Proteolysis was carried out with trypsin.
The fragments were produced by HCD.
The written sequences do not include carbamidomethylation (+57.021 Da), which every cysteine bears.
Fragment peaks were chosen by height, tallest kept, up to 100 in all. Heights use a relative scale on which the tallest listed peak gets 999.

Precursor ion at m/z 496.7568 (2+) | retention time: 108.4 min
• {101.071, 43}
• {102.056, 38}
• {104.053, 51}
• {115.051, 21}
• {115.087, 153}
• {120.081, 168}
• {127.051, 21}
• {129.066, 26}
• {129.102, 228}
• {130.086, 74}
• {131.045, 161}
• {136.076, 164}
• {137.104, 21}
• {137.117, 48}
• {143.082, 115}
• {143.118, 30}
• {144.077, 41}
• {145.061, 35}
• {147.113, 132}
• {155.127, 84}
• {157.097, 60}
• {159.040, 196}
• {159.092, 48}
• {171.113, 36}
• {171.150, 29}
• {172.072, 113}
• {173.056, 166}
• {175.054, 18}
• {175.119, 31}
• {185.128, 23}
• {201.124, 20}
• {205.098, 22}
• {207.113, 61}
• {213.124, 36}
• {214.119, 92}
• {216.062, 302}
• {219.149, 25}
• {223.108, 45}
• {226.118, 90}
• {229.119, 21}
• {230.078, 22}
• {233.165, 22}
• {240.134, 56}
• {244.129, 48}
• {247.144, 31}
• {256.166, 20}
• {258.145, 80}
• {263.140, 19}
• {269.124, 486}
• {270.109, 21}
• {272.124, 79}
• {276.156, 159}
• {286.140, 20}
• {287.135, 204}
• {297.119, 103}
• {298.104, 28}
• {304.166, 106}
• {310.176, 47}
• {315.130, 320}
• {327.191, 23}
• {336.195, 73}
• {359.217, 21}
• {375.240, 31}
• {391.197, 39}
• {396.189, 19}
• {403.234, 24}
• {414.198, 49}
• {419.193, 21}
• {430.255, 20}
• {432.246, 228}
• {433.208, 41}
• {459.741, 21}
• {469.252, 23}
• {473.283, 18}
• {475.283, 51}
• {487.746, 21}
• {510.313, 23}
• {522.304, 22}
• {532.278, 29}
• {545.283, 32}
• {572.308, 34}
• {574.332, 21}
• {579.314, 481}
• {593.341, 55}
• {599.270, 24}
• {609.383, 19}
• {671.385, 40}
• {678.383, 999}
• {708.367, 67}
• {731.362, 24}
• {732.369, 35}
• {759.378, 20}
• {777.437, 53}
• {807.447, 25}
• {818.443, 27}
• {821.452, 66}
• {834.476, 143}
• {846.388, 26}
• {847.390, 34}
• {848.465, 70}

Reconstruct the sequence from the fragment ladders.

The precursor ion (m/z 496.7568, charge 2+) has a neutral mass of 991.499 Da.

y fragments, read from the C-terminus, starting with one water and one proton (19.018):
y1 147.113: +128.095 = K
y2 276.156: +129.043 = E
y 432.246: +156.090 = a gap that fits R, or G + V (order open)
y 579.314: +147.068 = F
y 678.383: +99.069 = V
y 834.476: +156.093 = a gap that fits R, or G + V (order open)
Last y -> MH+ (whole peptide): 158.03 = D with the terminal +43.01

Start at 1.007 (a proton) and follow the b series from the N-terminus:
b1 159.040: +158.033 = D with the terminal +43.01
b2 216.062: +57.022 = G
b3 315.130: +99.068 = V
b4 414.198: +99.068 = V

Reading, N- to C-terminus: (+43.01)-DGVVF[156.090 Da]EK (unresolved stretches are given as masses).

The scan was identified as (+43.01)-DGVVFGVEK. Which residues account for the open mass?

Gap 156.090 -> GV (156.090)
The peptide's calculated mass is 991.497 Da.

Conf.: secure
Peak identities: [(102.056, "Imm-E"), (120.081, "Imm-F"), (129.102, "y1-H2O"), (130.086, "y1-NH3"), (131.045, "a1"), (147.113, "y1"), (157.097, "internal-GV"), (159.040, "b1"), (201.124, "internal-VE-CO"), (205.098, "internal-FG"), (216.062, "b2"), (219.149, "internal-VF-CO"), (229.119, "internal-VE"), (247.144, "internal-VF"), (256.166, "internal-GVV"), (258.145, "y2-H2O"), (276.156, "y2"), (286.140, "internal-GVE"), (287.135, "a3"), (297.119, "b3-H2O"), (304.166, "internal-VFG"), (315.130, "b3"), (396.189, "b4-H2O"), (403.234, "internal-GVVF"), (414.198, "b4"), (432.246, "y4"), (433.208, "internal-FGVE"), (579.314, "y5"), (678.383, "y6"), (834.476, "y8")]